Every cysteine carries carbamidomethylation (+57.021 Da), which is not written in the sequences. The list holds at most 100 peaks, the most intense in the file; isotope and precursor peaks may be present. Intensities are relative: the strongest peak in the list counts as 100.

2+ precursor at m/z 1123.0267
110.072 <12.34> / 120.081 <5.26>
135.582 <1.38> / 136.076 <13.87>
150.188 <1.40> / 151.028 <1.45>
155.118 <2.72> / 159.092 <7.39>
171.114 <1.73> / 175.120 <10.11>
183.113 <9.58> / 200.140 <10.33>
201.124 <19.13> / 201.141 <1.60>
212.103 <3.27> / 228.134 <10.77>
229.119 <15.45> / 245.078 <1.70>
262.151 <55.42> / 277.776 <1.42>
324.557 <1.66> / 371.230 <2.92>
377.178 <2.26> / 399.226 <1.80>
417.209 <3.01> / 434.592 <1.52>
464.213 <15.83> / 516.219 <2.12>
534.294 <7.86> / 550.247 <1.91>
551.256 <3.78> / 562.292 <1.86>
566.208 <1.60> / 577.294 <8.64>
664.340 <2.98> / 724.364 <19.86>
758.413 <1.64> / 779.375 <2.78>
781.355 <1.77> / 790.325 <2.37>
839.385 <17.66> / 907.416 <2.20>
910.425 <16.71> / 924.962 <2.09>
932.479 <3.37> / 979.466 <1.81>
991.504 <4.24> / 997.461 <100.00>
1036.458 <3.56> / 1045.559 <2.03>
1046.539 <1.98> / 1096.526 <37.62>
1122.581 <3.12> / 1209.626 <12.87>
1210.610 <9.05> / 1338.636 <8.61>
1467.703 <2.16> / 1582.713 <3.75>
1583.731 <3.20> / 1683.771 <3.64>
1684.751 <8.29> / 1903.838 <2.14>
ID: N[+0.9840]ILGYTDEELVSADFISDSR
How sure: secure
Competing matches: none
PTMs: deamidation on N1; Calculated monoisotopic mass: 2244.0434 Da; Share of listed intensity explained: 76%; Bond coverage: 18 of 19; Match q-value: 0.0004; Source protein: Glyceraldehyde-3-phosphate dehydrogenase, glycosomal (P22512); Protein positions: 287-306; Species: Trypanosoma brucei; Precursor neutral mass: 2244.039 Da
Labelled peaks:
| m/z | ion |
|---|---|
| 997.461 | y9+ |
| 262.151 | y2+ |
| 1096.526 | y10+ |
| 724.364 | y6+ |
| 201.124 | a2+ |
| 839.385 | y7+ |
| 910.425 | y8+ |
| 464.213 | y4+ |
| 229.119 | b2+ |
| 136.076 | Y immonium |
| 1209.626 | y11+ |
| 175.120 | y1+ |
| 577.294 | y5+ |
| 1338.636 | y12+ |
| 534.294 | a5+ |
| 120.081 | F immonium |
| 1582.713 | y14+ |
| 1683.771 | y15+ |
| 1036.458 | b9+ |
| 371.230 | a4+ |
| 377.178 | y3+ |
| 907.416 | b8+ |
| 1467.703 | y13+ |
| 1903.838 | y17+ |
| 562.292 | b5+ |
| 979.466 | y9-H2O+ |
| 399.226 | b4+ |
| 171.114 | int. LG |
| 245.078 | int. DE |

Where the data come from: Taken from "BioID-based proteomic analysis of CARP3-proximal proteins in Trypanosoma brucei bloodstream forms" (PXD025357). Species: Trypanosoma brucei. Sample conditions: material: cells; time: bloodstream form. Protease for the digest: trypsin. Instrument | Q Exactive. Fragment m/z values are singly charged equivalents where a charge could be assigned, and as recorded otherwise.